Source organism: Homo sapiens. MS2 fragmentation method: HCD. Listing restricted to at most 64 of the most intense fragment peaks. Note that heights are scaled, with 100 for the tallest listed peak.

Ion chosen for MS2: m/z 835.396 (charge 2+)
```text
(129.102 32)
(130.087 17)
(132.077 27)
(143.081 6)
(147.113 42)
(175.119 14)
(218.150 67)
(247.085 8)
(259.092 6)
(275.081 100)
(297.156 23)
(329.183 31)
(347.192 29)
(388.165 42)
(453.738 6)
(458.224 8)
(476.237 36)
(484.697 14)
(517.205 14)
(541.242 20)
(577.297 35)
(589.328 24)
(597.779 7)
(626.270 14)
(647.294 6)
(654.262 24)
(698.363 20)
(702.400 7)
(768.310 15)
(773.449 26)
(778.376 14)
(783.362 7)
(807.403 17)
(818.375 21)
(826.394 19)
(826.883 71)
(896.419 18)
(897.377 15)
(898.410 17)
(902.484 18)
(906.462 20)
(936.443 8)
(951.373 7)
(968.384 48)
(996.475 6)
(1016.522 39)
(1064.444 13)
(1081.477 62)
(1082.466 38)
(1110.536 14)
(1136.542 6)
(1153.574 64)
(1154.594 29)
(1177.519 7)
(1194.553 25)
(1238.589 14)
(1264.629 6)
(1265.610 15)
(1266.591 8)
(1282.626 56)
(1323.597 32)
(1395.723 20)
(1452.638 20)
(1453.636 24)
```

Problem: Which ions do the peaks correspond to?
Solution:
* 129.102 = y1-H2O
* 130.087 = y1-NH3
* 147.113 = y1
* 218.150 = y2
* 247.085 = a2
* 259.092 = int(EE)
* 275.081 = b2
* 329.183 = y3-H2O
* 347.192 = y3
* 388.165 = b3
* 458.224 = y4-H2O
* 476.237 = y4
* 484.697 = b8^2+
* 517.205 = b4
* 541.242 = b9^2+
* 577.297 = y10^2+
* 589.328 = y5
* 597.779 = b10^2+
* 626.270 = a5
* 654.262 = b5
* 698.363 = y12^2+
* 702.400 = y6
* 768.310 = b6
* 773.449 = y7
* 778.376 = y13^2+
* 826.394 = precursor-H2O^2+
* 826.883 = precursor-NH3^2+
* 902.484 = y8
* 951.373 = b8-NH3
* 968.384 = b8
* 1016.522 = y9
* 1064.444 = b9-NH3
* 1081.477 = b9
* 1136.542 = y10-NH3
* 1153.574 = y10
* 1177.519 = b10-NH3
* 1194.553 = b10
* 1264.629 = y11-H2O
* 1265.610 = y11-NH3
* 1282.626 = y11
* 1323.597 = b11
* 1395.723 = y12
* 1452.638 = b12
* 1453.636 = b12 iso1

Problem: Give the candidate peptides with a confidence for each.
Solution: {"NC[Carbamidomethyl]IEHNEALLEEAK": "99%"}

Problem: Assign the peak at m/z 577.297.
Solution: m/z 577.297: y10^2+, the last 10 residues (HNEALLEEAK), charge 2+.